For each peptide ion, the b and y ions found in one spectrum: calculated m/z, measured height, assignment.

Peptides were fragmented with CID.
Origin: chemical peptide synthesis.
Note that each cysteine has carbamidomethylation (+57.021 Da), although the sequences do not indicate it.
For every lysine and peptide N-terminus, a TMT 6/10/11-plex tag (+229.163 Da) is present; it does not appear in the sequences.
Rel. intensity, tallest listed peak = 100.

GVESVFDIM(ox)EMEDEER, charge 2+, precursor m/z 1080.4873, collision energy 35
m/z=433.204 | i=18 | ann=y3 / m/z=515.303 | i=18 | ann=b3 / m/z=602.335 | i=9 | ann=b4 / m/z=701.403 | i=18 | ann=b5 / m/z=808.314 | i=18 | ann=y6 / m/z=848.472 | i=18 | ann=b6 / m/z=963.498 | i=100 | ann=b7 / m/z=1197.476 | i=36 | ann=y9 / m/z=1459.572 | i=9 | ann=y11 / m/z=1727.771 | i=9 | ann=b13

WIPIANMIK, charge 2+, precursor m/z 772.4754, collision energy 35
m/z=376.276 | i=15 | ann=y1 / m/z=416.250 | i=36 | ann=b1 / m/z=489.360 | i=5 | ann=y2 / m/z=529.334 | i=56 | ann=b2 / m/z=564.854 | i=2 | ann=y8++ / m/z=620.400 | i=4 | ann=y3 / m/z=626.386 | i=2 | ann=b3 / m/z=734.443 | i=7 | ann=y4 / m/z=739.470 | i=8 | ann=b4 / m/z=805.480 | i=8 | ann=y5 /
m/z=810.508 | i=3 | ann=b5 / m/z=918.564 | i=2 | ann=y6 / m/z=924.550 | i=3 | ann=b6 / m/z=1015.617 | i=100 | ann=y7 / m/z=1055.591 | i=2 | ann=b7 / m/z=1128.701 | i=14 | ann=y8 / m/z=1168.675 | i=8 | ann=b8

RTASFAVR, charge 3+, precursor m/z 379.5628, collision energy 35
m/z=173.116 | i=5 | ann=y3++ / m/z=175.119 | i=55 | ann=y1 / m/z=193.639 | i=7 | ann=b1++ / m/z=244.163 | i=9 | ann=b2++ / m/z=246.650 | i=9 | ann=y4++ / m/z=274.187 | i=13 | ann=y2 / m/z=279.682 | i=4 | ann=b3++ / m/z=290.166 | i=4 | ann=y5++ / m/z=323.198 | i=14 | ann=b4++ / m/z=345.224 | i=40 | ann=y3 /
m/z=386.271 | i=6 | ann=b1 / m/z=396.732 | i=15 | ann=b5++ / m/z=432.250 | i=100 | ann=b6++ / m/z=481.785 | i=79 | ann=b7++ / m/z=487.319 | i=5 | ann=b2 / m/z=492.293 | i=32 | ann=y4 / m/z=558.356 | i=19 | ann=b3 / m/z=579.325 | i=15 | ann=y5 / m/z=645.388 | i=1 | ann=b4 / m/z=650.362 | i=6 | ann=y6 /
m/z=751.410 | i=2 | ann=y7 / m/z=863.494 | i=8 | ann=b6

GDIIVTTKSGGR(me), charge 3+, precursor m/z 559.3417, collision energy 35
m/z=189.135 | i=21 | ann=y1 / m/z=246.156 | i=3 | ann=y2 / m/z=287.192 | i=4 | ann=b1 / m/z=303.178 | i=8 | ann=y3 / m/z=374.237 | i=9 | ann=y5++ / m/z=390.210 | i=13 | ann=y4 / m/z=402.219 | i=52 | ann=b2 / m/z=424.761 | i=15 | ann=y6++ / m/z=475.285 | i=14 | ann=y7++ / m/z=515.303 | i=42 | ann=b3 /
m/z=524.819 | i=29 | ann=y8++ / m/z=581.361 | i=23 | ann=y9++ / m/z=628.387 | i=37 | ann=b4 / m/z=637.903 | i=63 | ann=y10++ / m/z=643.908 | i=29 | ann=b8++ / m/z=687.424 | i=27 | ann=b9++ / m/z=695.417 | i=24 | ann=y11++ / m/z=715.935 | i=17 | ann=b10++ / m/z=727.455 | i=37 | ann=b5 / m/z=744.445 | i=100 | ann=b11++ /
m/z=747.467 | i=8 | ann=y5 / m/z=828.503 | i=5 | ann=b6 / m/z=848.515 | i=9 | ann=y6 / m/z=929.551 | i=5 | ann=b7 / m/z=949.563 | i=8 | ann=y7 / m/z=1048.631 | i=6 | ann=y8 / m/z=1161.715 | i=2 | ann=y9

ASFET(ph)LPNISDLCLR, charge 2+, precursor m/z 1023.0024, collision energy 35
m/z=301.207 | i=2 | ann=b1 / m/z=388.239 | i=5 | ann=b2 / m/z=448.234 | i=2 | ann=y3 / m/z=535.308 | i=4 | ann=b3 / m/z=544.282 | i=2 | ann=y9++ / m/z=561.318 | i=39 | ann=y4 / m/z=664.350 | i=19 | ann=b4 / m/z=676.345 | i=5 | ann=y5 / m/z=755.852 | i=3 | ann=y12++ / m/z=763.377 | i=12 | ann=y6 /
m/z=829.386 | i=2 | ann=y13++ / m/z=845.364 | i=2 | ann=b5 / m/z=872.902 | i=3 | ann=y14++ / m/z=876.461 | i=17 | ann=y7 / m/z=958.448 | i=18 | ann=b6 / m/z=990.504 | i=27 | ann=y8 / m/z=1087.556 | i=100 | ann=y9 / m/z=1200.641 | i=72 | ann=y10 / m/z=1282.628 | i=7 | ann=b9 / m/z=1369.660 | i=2 | ann=b10 /
m/z=1381.655 | i=6 | ann=y11 / m/z=1484.687 | i=12 | ann=b11 / m/z=1597.771 | i=2 | ann=b12 / m/z=1744.798 | i=3 | ann=y14 / m/z=1870.886 | i=2 | ann=b14

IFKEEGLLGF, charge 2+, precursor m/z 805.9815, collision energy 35
m/z=343.254 | i=6 | ann=b1 / m/z=449.276 | i=1 | ann=y4 / m/z=490.323 | i=2 | ann=b2 / m/z=553.337 | i=29 | ann=b5++ / m/z=561.324 | i=2 | ann=y8++ / m/z=581.847 | i=42 | ann=b6++ / m/z=635.340 | i=1 | ann=y6 / m/z=638.389 | i=100 | ann=b7++ / m/z=694.931 | i=94 | ann=b8++ / m/z=723.442 | i=59 | ann=b9++ /
m/z=847.581 | i=2 | ann=b3 / m/z=976.623 | i=3 | ann=b4 / m/z=1105.666 | i=4 | ann=b5 / m/z=1121.640 | i=4 | ann=y8 / m/z=1162.687 | i=3 | ann=b6 / m/z=1268.709 | i=9 | ann=y9 / m/z=1275.771 | i=4 | ann=b7